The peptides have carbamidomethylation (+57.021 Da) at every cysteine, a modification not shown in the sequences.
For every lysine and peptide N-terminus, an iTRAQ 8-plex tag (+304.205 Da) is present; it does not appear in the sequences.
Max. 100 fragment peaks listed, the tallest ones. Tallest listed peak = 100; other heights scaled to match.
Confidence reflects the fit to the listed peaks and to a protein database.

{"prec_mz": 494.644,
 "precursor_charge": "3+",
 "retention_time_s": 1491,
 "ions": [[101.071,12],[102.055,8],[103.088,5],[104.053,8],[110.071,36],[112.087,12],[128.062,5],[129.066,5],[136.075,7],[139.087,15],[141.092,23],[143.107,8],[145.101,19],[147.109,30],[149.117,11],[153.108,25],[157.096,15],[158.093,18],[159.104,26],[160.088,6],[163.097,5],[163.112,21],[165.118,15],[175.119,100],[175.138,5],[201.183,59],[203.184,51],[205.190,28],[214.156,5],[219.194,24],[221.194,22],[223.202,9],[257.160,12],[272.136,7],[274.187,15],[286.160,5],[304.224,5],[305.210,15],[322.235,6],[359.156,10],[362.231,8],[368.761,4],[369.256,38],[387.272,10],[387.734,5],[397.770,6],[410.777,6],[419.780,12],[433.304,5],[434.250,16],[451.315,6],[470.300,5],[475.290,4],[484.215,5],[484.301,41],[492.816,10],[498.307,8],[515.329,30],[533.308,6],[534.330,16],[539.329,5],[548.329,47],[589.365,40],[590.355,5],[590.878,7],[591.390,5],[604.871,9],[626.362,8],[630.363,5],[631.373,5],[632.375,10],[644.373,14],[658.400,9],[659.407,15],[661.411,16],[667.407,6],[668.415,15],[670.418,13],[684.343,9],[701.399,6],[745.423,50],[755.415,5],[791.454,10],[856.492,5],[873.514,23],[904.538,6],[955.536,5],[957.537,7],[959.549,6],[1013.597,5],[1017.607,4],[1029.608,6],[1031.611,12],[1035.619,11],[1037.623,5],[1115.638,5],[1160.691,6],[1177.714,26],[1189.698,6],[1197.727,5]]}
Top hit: KTEQLVR
Assignment confidence: high
Alternative assignments: nothing close
Modified residues: only the fixed ones; Formula: C51[13C]14H116N18[15N]2O18; Theoretical neutral mass: 1480.9187 Da; Explained intensity: 34%; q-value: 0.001; Species: Capra hircus; Neutral mass: 1480.910 Da; Stretches of unproven order: none
Ions assigned: y1 (175.119) | y2 (274.187) | y3 (387.272) | y4 (515.329) | y5 (644.373) | y6 (745.423) | b1 2+ (369.256) | b2 2+ (419.780) | b3 2+ (484.301) | b4 2+ (548.329) | b5 2+ (604.871) | y1-NH3 (158.093) | y2-NH3 (257.160) | y4-NH3 (498.307) | y5-H2O (626.362) | b2-H2O 2+ (410.777) | b4-H2O 2+ (539.329) | TEQ internal (359.156) | Imm-Q (101.071) | Imm-E (102.055) | Imm-R-NH3 (112.087) | tag ion (305.210)

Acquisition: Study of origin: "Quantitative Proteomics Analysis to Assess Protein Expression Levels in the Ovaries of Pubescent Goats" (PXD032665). The sample originates from Capra hircus. The peptides result from digestion with trypsin. Spectrometer: Q Exactive HF.